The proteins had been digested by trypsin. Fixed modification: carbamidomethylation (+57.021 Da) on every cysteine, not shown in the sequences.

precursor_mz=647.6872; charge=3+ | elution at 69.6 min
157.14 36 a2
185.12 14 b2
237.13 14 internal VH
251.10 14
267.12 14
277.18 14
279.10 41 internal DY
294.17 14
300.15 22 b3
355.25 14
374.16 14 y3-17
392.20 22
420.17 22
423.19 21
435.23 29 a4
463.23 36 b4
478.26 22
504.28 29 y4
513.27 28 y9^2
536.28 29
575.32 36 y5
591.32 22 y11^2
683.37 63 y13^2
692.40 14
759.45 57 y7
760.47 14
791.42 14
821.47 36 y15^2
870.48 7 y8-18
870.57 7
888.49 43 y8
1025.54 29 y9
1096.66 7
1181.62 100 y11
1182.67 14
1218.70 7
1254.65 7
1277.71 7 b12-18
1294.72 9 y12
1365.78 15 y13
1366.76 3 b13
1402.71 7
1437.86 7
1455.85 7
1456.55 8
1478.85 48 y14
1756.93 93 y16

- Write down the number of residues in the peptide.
  The peptide has 18 residues.

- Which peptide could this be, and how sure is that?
  ALDYLAIGVHELAAISER
Match confidence: high, 99%

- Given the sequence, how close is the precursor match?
  Referenced to the computed m/z of 647.6862, the error is +1.6 ppm.

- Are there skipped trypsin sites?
  Count: 0.

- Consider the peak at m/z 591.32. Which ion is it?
  m/z 591.32 is assigned as y11^2, that is, the last 11 residues (GVHELAAISER), charge 2+.